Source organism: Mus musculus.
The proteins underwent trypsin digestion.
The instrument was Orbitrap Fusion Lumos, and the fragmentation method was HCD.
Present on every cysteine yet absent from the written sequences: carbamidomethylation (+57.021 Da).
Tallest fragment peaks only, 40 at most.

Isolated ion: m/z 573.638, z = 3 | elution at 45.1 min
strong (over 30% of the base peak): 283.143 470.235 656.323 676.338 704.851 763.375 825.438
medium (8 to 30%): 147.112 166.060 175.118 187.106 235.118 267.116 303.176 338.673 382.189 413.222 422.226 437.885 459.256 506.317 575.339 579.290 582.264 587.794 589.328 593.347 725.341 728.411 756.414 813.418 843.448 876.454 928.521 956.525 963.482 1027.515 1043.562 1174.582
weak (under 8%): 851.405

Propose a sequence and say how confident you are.
RHVISYSLSPFEQR
Estimated confidence: almost certain, 99%

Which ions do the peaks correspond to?
- y1, 175.12
- y2, 303.18
- y5++, 338.67
- y6++, 382.19
- b7-H2O++, 413.22
- b7++, 422.23
- b4, 506.32
- b5-H2O, 575.34
- y4, 579.29
- b5, 593.35
- y5, 676.34
- y12-NH3++, 704.85
- b6, 756.41
- y6, 763.38
- b7-H2O, 825.44
- b7, 843.45
- y7, 876.45
- b8, 956.53
- y8, 963.48
- b9, 1043.56

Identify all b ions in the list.
b4, b5, b6, b7, b8 and b9.

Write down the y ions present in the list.
y1, y2, y4, y5, y6, y7 and y8.

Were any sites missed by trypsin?
1, after R1.